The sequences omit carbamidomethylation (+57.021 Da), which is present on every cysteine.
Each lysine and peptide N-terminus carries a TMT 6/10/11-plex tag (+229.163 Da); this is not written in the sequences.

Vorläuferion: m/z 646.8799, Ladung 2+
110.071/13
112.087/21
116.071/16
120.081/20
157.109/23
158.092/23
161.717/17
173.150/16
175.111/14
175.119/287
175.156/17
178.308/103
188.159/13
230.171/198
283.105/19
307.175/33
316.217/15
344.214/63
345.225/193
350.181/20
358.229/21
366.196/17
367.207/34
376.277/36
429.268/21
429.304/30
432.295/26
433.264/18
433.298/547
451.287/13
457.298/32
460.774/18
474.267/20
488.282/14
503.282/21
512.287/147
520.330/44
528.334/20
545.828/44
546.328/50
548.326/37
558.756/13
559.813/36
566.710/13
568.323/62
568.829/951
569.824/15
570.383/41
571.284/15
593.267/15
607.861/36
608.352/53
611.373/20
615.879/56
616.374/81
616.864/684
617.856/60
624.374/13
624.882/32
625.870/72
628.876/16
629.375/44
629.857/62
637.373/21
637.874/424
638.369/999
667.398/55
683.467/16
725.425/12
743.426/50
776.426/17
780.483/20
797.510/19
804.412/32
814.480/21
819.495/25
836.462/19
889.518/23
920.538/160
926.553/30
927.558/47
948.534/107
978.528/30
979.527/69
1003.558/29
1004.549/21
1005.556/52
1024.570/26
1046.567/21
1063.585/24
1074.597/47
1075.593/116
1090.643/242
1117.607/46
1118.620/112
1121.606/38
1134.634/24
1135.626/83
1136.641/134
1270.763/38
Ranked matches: {"NILLNEGIR with a sodium ion in place of a proton (+21.982 Da); the site is not settled": "moderate, 75%", "something else": "very low, 25%"}
Neutral mass: 1291.745 Da
Peak annotations: 175.119 is y1 | 345.225 is y3 | 836.462 is y7 | 344.214 is b1 | 457.298 is b2 | 570.383 is b3 | 683.467 is b4 | 797.510 is b5 | 948.534 is b6 | 1005.556 is b7 | 157.109 is y1-H2O | 158.092 is y1-NH3 | 593.267 is y5-NH3 | 780.483 is b5-NH3 | 316.217 is a1 | 429.304 is a2 | 920.538 is a6 | 637.874 is precursor-H2O++ | 638.369 is precursor-NH3++ | 112.087 is immonium R-NH3 | 230.171 is whole tag

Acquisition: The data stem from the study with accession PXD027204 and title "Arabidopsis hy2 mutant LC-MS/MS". Sample species: Arabidopsis thaliana. Experimental condition: strain: Col-4; material: seedlings; genotype: wild type; medium: half-strength Murashige and Skoog, 1% sucrose, agar; fraction: 5. The proteins had been digested by trypsin. Peptides were fragmented with HCD and the spectra were recorded on Orbitrap Fusion Lumos.